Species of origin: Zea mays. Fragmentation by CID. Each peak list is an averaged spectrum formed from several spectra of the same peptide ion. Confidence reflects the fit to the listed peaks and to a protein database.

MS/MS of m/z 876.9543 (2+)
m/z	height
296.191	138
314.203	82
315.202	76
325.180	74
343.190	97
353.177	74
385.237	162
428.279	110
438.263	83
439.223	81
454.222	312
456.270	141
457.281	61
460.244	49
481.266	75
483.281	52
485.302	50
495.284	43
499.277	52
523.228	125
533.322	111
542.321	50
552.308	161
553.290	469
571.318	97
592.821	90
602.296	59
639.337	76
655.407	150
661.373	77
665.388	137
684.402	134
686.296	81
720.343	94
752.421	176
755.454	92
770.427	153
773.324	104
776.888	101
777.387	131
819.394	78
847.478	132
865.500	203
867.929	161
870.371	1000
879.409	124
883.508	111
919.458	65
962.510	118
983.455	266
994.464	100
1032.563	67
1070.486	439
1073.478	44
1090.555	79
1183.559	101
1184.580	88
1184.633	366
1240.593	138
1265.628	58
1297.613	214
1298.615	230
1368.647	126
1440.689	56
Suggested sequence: LSLAAGGLSLPSYSDSSK 0.99
Molecular formula: C76H125N19O28 | Share of listed intensity explained: 59% | Bond coverage: 12 of 17 | Order not fixed by the main ion series: L1-S2, S14-K18
Marked peaks: 296.191 b3-H2O | 314.203 b3 | 343.190 internal SLAA | 385.237 b4 | 428.279 a5 | 438.263 b5-H2O | 456.270 b5 | 457.281 b5 13C | 495.284 b6-H2O | 523.228 y5 | 552.308 b7-H2O | 665.388 b8-H2O | 686.296 y6 | 720.343 y15++ | 752.421 b9-H2O | 770.427 b9 | 773.324 y7 | 776.888 y16++ | 777.387 y16++ 13C | 865.500 b10-H2O | 867.929 parent-H2O++ | 870.371 y8 | 883.508 b10 | 983.455 y9 | 1070.486 y10 | 1183.559 y11 | 1184.580 y11 13C | 1240.593 y12 | 1297.613 y13 | 1298.615 y13 13C | 1368.647 y14